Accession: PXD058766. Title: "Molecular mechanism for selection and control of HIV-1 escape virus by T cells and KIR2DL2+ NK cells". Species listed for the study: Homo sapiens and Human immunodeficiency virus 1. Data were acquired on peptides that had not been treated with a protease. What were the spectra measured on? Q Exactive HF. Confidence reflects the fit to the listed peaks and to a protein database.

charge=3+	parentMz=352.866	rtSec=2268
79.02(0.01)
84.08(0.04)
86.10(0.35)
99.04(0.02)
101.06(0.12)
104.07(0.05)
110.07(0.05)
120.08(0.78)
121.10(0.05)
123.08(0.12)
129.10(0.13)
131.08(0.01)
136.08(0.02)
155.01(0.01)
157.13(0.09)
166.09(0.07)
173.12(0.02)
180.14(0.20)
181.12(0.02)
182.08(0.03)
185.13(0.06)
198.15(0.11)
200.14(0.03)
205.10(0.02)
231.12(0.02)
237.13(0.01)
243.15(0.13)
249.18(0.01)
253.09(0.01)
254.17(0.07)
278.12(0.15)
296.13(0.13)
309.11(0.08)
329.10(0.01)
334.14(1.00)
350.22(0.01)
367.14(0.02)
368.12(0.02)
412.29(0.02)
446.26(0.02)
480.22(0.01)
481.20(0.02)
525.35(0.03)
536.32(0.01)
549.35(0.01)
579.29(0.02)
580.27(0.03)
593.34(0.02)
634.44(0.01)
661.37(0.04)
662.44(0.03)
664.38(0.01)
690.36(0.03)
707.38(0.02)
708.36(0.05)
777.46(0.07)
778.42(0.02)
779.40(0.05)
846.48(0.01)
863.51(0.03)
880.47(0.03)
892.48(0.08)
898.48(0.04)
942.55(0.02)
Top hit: LAKVIHDNF
Certainty: strong, 95%
Other candidates: none
PTMs: none
Elemental formula: C49H77N13O13
Stretches of unproven order: L1-A2, K3-V4, I5-H6
Labelled peaks: imm. K-NH3 84.08, imm. L/I 86.10, imm. H 110.07, imm. F 120.08, a2 157.13, y1 166.09, b2 185.13, int. VIH 350.22, int. HDN 367.14, b4 412.29, b8 2+ 446.26, int. IHDN 480.22, a6 634.44, b6 662.44, b7 777.46